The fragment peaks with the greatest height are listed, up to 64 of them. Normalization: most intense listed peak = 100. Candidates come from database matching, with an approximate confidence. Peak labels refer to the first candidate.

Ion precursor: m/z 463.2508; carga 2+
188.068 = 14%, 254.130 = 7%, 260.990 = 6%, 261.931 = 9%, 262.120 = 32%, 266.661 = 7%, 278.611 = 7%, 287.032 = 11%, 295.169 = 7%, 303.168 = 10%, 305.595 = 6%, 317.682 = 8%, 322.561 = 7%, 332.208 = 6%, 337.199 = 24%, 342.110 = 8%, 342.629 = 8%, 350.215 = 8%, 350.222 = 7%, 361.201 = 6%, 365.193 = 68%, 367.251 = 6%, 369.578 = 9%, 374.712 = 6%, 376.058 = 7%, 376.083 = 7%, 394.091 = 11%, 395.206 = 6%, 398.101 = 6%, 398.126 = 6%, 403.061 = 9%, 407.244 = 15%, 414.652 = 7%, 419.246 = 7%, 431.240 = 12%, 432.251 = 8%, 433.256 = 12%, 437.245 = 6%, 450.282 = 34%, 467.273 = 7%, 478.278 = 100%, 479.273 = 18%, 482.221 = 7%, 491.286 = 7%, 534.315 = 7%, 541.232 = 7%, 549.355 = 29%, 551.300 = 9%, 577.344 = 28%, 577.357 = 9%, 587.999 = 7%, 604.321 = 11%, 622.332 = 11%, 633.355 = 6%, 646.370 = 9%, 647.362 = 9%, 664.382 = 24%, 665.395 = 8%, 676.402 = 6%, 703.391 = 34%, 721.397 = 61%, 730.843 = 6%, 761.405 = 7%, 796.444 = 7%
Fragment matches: 262.120 = y_2+, 337.199 = a_4+, 361.201 = b_8++, 365.193 = b_4+, 450.282 = a_5+, 478.278 = b_5+, 577.344 = b_6+, 646.370 = b_7-H2O+, 664.382 = b_7+, 703.391 = b_8-H2O+, 721.397 = b_8+
Interpretation: AGVHLVSGW
How sure: firm
Next best: none
Mods: none
Chemical formula: C43H64N12O11
Precursor mass error: +5.7 ppm
Protein: D-aspartate oxidase (Ddo, Q922Z0)
Location: 87-95
Taxon: Mus musculus
Precursor neutral mass: 924.487 Da

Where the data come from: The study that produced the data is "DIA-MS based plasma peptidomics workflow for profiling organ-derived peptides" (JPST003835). Sample source (organism): Mus musculus. Endogenous peptide extraction from mouse plasma (6 µL equivalent) and organs (400 µg equivalent); timsTOF HT LC-MS with DDA and DIA acquisition; some liver DDA runs compare precursor charge ranges 1-5 and 2-5. The sample: material: plasma; extract: endogenous peptide extract. The spectra come from peptides that were not subjected to protease digestion. Measured on timsTOF HT.